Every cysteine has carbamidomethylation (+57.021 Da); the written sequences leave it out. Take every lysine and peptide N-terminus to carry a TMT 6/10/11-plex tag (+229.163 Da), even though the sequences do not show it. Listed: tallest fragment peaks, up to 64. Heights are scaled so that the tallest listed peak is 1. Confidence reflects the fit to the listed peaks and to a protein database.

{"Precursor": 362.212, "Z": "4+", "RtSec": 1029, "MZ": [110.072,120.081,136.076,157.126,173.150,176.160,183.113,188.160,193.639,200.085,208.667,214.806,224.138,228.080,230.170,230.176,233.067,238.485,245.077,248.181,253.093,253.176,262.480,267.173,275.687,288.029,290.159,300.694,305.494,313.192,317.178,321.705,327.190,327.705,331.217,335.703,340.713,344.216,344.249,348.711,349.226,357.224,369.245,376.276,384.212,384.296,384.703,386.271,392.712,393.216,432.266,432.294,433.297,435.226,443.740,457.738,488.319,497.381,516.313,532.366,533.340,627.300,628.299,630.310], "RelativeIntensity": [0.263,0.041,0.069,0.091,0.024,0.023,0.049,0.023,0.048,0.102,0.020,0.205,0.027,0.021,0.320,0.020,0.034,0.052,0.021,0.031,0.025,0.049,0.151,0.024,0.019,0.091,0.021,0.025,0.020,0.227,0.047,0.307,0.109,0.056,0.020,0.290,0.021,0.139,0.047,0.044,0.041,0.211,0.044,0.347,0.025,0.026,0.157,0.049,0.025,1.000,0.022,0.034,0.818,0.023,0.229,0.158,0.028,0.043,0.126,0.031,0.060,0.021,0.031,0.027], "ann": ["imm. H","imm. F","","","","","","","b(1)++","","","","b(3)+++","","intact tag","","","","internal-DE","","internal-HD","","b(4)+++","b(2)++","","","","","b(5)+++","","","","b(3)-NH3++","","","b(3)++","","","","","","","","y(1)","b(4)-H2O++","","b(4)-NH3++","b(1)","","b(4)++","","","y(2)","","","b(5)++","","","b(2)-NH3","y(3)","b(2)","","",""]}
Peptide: RFHDEVGK, probability 0.99
Modifications: only the fixed ones | Molecular formula: C59[13C]8H106N16[15N]2O17 | Monoisotopic mass: 1444.8192 Da | Intensity explained: 61% | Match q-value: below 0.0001 | Source protein: ADP-ribosylation factor-binding protein GGA1 (GGA1, Q9UJY5) | Protein positions: 80-87 | Observed mass: 1444.819 Da

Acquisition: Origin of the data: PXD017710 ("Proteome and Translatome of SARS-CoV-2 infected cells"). organism=Homo sapiens. Conditions of this sample: run type: fraction series; material: cells; fraction: 4. Proteins were cut into peptides with trypsin. The instrument was Q Exactive HF, and the fragmentation method was HCD.